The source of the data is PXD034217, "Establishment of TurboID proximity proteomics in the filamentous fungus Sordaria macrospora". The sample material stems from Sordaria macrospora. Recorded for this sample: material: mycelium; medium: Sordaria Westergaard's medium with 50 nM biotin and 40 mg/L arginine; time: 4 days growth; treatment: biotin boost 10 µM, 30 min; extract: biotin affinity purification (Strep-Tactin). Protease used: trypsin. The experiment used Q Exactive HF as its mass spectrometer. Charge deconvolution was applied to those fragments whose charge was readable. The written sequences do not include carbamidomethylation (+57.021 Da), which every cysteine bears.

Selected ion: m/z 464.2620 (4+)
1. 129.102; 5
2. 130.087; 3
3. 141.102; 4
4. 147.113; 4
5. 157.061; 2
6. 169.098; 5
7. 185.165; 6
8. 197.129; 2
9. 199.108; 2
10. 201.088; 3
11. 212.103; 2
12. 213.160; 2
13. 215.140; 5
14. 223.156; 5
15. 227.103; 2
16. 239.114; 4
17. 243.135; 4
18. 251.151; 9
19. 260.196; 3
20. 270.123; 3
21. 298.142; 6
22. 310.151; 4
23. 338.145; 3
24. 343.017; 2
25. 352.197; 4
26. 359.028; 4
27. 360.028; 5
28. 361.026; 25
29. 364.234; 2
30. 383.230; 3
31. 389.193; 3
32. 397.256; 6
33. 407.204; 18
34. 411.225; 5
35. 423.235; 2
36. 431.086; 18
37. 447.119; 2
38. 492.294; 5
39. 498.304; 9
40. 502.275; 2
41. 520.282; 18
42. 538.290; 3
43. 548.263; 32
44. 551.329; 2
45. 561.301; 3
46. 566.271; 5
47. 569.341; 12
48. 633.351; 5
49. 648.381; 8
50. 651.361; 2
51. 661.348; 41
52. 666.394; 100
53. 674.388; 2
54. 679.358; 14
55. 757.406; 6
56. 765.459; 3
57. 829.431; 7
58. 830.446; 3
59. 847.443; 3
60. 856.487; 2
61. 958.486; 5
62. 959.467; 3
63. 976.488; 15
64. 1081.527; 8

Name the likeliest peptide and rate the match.
EWLHLPAEIVPATHIK
Assignment confidence: 99%

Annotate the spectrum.
y6 666.394, b5-18 661.348, b4-18 548.263, internal PATH 407.204, b8 976.488, b5 679.358, y5 569.341, y4 498.304, internal LH 251.151, y6-18 648.381, b7-18 829.431, internal PAE 298.142, internal IV-28 185.165, y3 397.256, b4 566.271, internal LH-28 223.156, internal LPAE 411.225, internal PA 169.098, b8-18 958.486, internal EI-28 215.140, y1-18 129.102, internal TH 239.114, internal EI 243.135, internal ATH 310.151, y1 147.113, internal PA-28 141.102, internal THI 352.197, internal AE 201.088, b7 847.443, y2 260.196, y7(2+) 383.230, y1-17 130.087, y7 765.459, internal LHL 364.234, internal VP 197.129, y5-18 551.329, internal ATHI 423.235, a5 651.361, internal IV 213.160